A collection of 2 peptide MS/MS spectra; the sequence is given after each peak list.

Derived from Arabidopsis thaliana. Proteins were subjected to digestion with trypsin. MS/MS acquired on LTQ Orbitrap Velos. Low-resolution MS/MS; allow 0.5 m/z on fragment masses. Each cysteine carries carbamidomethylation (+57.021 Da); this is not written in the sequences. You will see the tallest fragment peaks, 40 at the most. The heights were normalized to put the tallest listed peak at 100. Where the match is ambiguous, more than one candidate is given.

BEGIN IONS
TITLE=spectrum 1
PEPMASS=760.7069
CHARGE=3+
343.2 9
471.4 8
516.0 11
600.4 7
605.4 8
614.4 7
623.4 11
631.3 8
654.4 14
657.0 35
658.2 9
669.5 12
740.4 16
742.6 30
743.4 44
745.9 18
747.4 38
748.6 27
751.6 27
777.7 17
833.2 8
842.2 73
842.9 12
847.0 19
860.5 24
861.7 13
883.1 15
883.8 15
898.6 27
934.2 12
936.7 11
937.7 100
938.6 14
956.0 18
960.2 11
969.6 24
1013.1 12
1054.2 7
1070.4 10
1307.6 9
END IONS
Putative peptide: SVEEASNAM(+15.99)SLDGIIFEGAPVK [very likely, 90%]
Error: -0.1 ppm
Observed mass: 2279.099 Da
Annotated peaks: y7 747.4, b19^2+ 969.6, y8 860.5, y17^2+ 883.1, b13^2+ 654.4, b18^2+ 934.2, y10^2+ or b5 516.0, y3 343.2, b13 1307.6, y5 471.4, y6 600.4

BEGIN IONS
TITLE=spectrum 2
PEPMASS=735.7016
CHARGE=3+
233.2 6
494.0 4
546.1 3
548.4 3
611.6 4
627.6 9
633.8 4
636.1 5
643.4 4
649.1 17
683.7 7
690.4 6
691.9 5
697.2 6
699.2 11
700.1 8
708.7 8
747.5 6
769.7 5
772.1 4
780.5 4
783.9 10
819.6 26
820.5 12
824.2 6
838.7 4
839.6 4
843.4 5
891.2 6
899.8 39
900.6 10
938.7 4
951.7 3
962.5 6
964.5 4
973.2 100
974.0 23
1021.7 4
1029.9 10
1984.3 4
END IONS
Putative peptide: FLFCAEAIYKSQAETGEIK [near certain, 99%]
Error: +0.3 ppm
Observed mass: 2204.083 Da
Annotated peaks: y17^2+ 973.2, y16^2+ 899.8, y15^2+ 819.6, y17^3+ 649.1, y14^2+ 783.9, y18^2+ or b18^2+ 1029.9, y11^2+ 627.6, y12^2+ 683.7, a2 233.2, y9 962.5, y7 747.5, b7 839.6, y10^2+ 546.1